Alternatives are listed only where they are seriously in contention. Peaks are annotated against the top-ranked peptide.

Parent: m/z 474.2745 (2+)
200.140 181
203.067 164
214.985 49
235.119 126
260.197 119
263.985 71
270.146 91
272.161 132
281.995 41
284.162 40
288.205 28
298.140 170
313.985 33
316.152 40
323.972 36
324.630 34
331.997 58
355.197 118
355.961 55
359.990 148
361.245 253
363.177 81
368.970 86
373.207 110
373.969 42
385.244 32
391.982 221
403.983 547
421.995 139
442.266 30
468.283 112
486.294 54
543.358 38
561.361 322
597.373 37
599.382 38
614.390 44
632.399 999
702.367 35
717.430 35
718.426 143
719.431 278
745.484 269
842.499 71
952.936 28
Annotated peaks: 203.067 is b2 | 260.197 is y2 | 272.161 is internal-AK(lac) | 298.140 is b3-H2O | 316.152 is b3 | 355.197 is internal-AK(lac)T-H2O | 361.245 is y3 | 373.207 is internal-AK(lac)T | 385.244 is internal-LAK(lac) | 486.294 is internal-LAK(lac)T | 561.361 is y4 | 614.390 is y5-H2O | 632.399 is y5 | 745.484 is y6
Candidates: {"DSLAK(lac)TIK": 0.90}
PTMs: lactylation on K5; Calculated mass: 946.5335 Da; Matched intensity: 49%; Cleavages seen: 5 of 7; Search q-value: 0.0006; Observed mass: 946.534 Da; Order not fixed by the main ion series: D1-S2, I7-K8

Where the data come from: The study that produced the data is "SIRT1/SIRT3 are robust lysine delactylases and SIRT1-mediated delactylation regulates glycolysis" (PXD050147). Biological source: Homo sapiens. Recorded for this sample: strain: HepG2; material: cells; health: hepatoblastoma; genotype: SIRT1 knockout; extract: lysine lactylation peptide enrichment (pan anti-Kla). The peptides result from digestion with trypsin. Run on Q Exactive HF, fragmented with HCD.